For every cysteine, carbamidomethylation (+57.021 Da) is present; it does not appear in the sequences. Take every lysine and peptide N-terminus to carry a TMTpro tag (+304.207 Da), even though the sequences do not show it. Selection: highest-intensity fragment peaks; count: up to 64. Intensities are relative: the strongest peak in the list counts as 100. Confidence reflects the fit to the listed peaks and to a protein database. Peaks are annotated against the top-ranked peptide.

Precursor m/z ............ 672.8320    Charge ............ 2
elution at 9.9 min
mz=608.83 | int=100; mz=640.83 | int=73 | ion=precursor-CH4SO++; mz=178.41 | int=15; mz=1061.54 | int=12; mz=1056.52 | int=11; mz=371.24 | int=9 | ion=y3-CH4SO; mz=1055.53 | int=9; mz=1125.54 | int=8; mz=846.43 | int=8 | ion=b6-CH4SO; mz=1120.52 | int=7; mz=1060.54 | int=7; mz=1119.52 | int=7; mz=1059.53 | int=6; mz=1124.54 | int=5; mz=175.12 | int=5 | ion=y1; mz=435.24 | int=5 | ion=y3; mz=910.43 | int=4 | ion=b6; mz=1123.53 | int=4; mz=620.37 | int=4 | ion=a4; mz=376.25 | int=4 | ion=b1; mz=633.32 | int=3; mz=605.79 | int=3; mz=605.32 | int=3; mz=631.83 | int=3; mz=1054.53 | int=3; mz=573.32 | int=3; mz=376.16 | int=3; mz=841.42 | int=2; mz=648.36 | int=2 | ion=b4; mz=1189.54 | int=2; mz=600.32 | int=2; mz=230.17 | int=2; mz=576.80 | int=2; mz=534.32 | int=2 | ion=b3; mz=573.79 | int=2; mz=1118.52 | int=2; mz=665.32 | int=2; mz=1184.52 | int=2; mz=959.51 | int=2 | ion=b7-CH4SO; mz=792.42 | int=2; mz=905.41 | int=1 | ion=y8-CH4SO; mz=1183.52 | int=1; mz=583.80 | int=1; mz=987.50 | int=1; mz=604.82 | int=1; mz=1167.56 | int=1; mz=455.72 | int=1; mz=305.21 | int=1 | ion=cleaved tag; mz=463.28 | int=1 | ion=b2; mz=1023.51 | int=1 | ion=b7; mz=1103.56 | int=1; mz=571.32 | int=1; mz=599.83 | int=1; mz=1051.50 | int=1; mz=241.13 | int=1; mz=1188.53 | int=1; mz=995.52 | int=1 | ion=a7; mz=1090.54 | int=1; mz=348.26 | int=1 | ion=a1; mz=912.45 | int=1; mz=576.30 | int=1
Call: ASANM(ox)DLM(ox)R (90%)
Molecular formula: C47[13C]7H94N14[15N]2O19S2
Error: -0.3 ppm
Bonds covered: 7 of 8
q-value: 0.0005
Source protein: Cytosol aminopeptidase (LAP3, P28838)
Organism: Homo sapiens
Measured neutral mass: 1343.649 Da
Residues the ladder does not order: M5-D6

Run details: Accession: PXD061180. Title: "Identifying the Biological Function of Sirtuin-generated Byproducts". The specimen is from Homo sapiens. Enzymatic digestion was performed using trypsin. Acquired on Orbitrap Fusion Lumos with HCD.